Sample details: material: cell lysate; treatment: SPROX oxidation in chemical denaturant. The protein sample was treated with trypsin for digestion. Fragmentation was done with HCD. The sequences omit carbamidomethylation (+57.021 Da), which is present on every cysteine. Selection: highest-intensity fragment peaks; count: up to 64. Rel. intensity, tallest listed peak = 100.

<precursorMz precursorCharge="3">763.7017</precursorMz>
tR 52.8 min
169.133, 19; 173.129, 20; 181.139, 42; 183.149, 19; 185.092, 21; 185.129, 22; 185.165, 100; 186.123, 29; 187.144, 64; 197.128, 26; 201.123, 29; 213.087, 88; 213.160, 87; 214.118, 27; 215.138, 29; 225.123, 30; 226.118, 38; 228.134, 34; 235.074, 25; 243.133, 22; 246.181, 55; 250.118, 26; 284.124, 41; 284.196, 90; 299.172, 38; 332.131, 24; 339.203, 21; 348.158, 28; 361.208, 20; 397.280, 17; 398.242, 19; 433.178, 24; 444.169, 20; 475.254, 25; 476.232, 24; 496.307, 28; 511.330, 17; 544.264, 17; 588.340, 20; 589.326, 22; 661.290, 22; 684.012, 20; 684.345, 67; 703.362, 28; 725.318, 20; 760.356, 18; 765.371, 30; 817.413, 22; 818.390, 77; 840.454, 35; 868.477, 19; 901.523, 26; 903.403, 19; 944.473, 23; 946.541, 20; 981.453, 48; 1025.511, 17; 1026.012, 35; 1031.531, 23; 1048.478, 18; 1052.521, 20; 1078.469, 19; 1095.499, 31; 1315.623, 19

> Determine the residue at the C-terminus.
K = lysine.

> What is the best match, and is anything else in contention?
VIAINVDDPDAANYN(+0.98)DINDVK
Match confidence: 95%

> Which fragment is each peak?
[(246.181, "y2"), (361.208, "y3"), (475.254, "y4"), (588.340, "y5"), (703.362, "y6"), (818.390, "y7"), (981.453, "y8"), (1095.499, "y9"), (725.318, "y13 2+"), (213.160, "b2"), (284.196, "b3"), (397.280, "b4"), (511.330, "b5"), (840.454, "b8"), (1052.521, "b10"), (1078.469, "y9-NH3"), (185.165, "a2"), (284.124, "internal PDA"), (299.172, "internal AIN"), (398.242, "internal AINV"), (444.169, "internal NVDD")]

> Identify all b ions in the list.
b2, b3, b4, b5, b8 and b10.

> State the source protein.
Inorganic pyrophosphatase (PPA1, Q15181), residues 156 to 176.

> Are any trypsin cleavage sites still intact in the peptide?
Missed sites: 0.